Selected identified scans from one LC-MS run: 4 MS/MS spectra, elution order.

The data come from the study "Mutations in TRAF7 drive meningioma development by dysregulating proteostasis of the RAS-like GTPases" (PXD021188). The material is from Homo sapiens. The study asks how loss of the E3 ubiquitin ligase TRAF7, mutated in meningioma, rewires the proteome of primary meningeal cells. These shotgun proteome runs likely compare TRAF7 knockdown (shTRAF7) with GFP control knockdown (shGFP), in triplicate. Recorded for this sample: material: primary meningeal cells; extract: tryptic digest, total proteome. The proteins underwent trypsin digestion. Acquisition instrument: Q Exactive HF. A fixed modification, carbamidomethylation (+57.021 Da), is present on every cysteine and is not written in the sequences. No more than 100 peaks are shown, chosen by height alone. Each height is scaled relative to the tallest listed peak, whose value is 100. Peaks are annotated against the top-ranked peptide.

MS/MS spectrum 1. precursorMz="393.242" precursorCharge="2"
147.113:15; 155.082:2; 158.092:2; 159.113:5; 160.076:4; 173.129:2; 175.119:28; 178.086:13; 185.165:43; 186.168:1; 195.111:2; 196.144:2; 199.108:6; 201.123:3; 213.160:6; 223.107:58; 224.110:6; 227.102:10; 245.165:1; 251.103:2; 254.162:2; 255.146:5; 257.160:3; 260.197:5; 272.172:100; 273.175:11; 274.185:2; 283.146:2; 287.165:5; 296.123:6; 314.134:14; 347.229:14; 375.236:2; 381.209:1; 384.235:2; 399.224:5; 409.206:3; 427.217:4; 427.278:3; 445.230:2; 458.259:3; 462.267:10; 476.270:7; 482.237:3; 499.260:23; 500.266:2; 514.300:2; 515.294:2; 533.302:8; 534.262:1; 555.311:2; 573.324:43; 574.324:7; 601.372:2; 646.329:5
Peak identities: y1 (147.113) | y2 (260.197) | y3 (347.229) | y4 (476.270) | y5 (573.324) | y5²⁺ (287.165) | b2 (213.160) | y4-H2O (458.259) | y5-H2O (555.311) | a2 (185.165) | precursor-H2O²⁺ (384.235) | int(PES-H2O) (296.123) | int(PES) (314.134) | int(PESL) (427.217) | a2 M+1 (186.168) | y5 M+1 (574.324)
Putative peptide: LVPESLK
Confidence in the match: confident
Formula: C36H64N8O11 | Bond coverage: 5 of 6 | Organism: Homo sapiens | Precursor neutral mass: 784.469 Da

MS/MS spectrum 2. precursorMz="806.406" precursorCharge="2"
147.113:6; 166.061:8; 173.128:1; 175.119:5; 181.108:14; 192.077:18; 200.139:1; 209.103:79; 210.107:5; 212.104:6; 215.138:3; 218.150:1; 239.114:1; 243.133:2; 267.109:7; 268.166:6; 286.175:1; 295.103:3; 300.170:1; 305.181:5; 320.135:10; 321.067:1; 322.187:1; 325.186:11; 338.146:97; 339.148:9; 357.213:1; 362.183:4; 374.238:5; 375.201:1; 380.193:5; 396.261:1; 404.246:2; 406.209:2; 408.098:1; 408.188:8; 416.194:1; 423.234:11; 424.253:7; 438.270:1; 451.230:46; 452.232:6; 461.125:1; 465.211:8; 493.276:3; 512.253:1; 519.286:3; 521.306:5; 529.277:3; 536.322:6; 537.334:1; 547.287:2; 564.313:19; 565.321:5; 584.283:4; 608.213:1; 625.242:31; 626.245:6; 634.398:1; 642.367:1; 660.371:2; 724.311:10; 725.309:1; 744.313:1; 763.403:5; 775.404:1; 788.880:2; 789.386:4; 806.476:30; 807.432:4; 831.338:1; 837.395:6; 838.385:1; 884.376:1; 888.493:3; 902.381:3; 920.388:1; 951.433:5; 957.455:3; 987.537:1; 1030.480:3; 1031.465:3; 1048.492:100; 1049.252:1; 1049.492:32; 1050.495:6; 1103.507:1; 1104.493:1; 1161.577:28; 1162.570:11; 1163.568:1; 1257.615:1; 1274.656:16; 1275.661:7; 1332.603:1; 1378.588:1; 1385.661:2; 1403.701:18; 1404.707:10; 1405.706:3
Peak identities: y1 (147.113) | y2 (218.150) | y3 (305.181) | y4 (465.211) | y5 (625.242) | y6 (724.311) | y7 (837.395) | y8 (951.433) | y9 (1048.492) | y10 (1161.577) | y11 (1274.656) | y12 (1403.701) | b2 (209.103) | b3 (338.146) | b4 (451.230) | b5 (564.313) | b7 (775.404) | b8 (888.493) | y2-H2O (200.139) | y5-NH3 (608.213) | y9-H2O (1030.480) | y9-NH3 (1031.465) | b3-H2O (320.135) | a2 (181.108) | a4 (423.234) | a5 (536.322) | int(PN) (212.104) | int(EI-CO) (215.138) | int(HE-CO) (239.114) | int(EI) (243.133) | int(HE) (267.109) | int(CC) (321.067) | int(LPN) (325.186) | int(HEI-H2O) (362.183) | int(HEI) (380.193) | int(CCS) (408.098) | int(PNLV) (424.253) | int(ILPN) (438.270) | int(HEIL) (493.276) | int(PNLVC) (584.283) | int(PNLVCC) (744.313) | b2 M+1 (210.107) | b3 M+1 (339.148) | b4 M+1 (452.232) | b5 M+1 (565.321) | y5 M+1 (626.245) | y6 M+1 (725.309) | y9 M+1 (1049.492) | y9 M+2 (1050.495) | y10 M+1 (1162.570) | y10 M+2 (1163.568) | y11 M+1 (1275.661) | y12 M+1 (1404.707) | y12 M+2 (1405.706)
Putative peptide: AHEILPNLVCCSAK
Confidence in the match: confident
Formula: C68H114N20O21S2 | Bond coverage: 12 of 13 | Organism: Homo sapiens | Precursor neutral mass: 1610.797 Da

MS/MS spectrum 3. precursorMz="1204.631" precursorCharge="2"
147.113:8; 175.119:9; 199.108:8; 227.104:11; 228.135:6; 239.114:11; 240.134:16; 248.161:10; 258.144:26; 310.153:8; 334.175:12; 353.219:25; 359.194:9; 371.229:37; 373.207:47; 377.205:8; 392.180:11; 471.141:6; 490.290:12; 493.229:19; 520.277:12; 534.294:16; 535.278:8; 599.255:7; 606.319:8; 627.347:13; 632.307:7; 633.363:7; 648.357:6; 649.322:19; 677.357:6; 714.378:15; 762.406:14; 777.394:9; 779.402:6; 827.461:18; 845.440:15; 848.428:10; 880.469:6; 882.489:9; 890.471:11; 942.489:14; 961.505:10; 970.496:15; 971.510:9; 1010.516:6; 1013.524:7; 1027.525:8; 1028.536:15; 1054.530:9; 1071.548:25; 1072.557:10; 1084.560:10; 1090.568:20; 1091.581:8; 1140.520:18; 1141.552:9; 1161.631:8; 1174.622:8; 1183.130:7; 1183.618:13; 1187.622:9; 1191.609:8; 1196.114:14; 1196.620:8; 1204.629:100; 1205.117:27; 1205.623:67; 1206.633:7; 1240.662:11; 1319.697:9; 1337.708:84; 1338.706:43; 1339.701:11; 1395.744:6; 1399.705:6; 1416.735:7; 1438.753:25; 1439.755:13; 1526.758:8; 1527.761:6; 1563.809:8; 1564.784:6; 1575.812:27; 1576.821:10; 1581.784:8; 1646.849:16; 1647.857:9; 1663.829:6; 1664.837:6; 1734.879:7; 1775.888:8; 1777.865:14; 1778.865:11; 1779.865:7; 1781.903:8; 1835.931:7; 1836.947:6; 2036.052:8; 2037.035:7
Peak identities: y1 (147.113) | y3 (373.207) | y4 (520.277) | y5 (633.363) | y7 (845.440) | y13 (1526.758) | y14 (1663.829) | y15 (1734.879) | b3 (334.175) | b8 (882.489) | b10²⁺ (534.294) | b13 (1416.735) | b14 (1563.809) | b16 (1775.888) | b18 (2036.052) | y2-H2O (258.144) | b13-NH3 (1399.705) | precursor-NH3²⁺ (1196.114) | precursor²⁺ (1204.629) | precursor-NH3²⁺ M+1 (1196.620) | y13 M+1 (1527.761) | y14 M+1 (1664.837)
Putative peptide: VAYVQLAHGQTFTFPDLFPEK
Confidence in the match: fairly confident
Formula: C115H166N26O31 | Bond coverage: 11 of 20 | Organism: Homo sapiens | Precursor neutral mass: 2407.247 Da

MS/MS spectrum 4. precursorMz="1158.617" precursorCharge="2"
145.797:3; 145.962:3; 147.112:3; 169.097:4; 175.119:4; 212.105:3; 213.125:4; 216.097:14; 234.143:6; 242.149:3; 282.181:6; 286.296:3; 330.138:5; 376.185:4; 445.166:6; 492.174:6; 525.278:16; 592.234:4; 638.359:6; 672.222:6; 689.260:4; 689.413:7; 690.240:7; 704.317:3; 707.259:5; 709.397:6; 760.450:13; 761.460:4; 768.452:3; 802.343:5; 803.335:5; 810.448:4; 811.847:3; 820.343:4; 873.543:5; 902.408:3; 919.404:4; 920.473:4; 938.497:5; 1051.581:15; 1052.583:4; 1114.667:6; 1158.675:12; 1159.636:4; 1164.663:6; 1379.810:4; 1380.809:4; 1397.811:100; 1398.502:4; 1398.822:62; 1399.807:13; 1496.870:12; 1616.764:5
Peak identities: y1 (147.112) | y2 (234.143) | y6 (689.413) | y7 (760.450) | y8 (873.543) | y10 (1114.667) | y12 (1397.811) | y13 (1496.870) | b2 (216.097) | b3 (330.138) | b4 (445.166) | b5 (592.234) | b6 (707.259) | b7 (820.343) | b8 (919.404) | y12-H2O (1379.810) | b6-NH3 (690.240) | b7-H2O (802.343) | int(LQ) (242.149) | int(FDL) (376.185) | int(PWLQ) (525.278) | int(PWLQI) (638.359) | int(PWLQIA) (709.397) | y7 M+1 (761.460) | y12-H2O M+1 (1380.809) | y12 M+1 (1398.822)
Putative peptide: SQNDFDLVPWLQIATQLISK
Confidence in the match: confident
Formula: C106H166N26O32 | Bond coverage: 13 of 19 | Organism: Homo sapiens | Precursor neutral mass: 2315.219 Da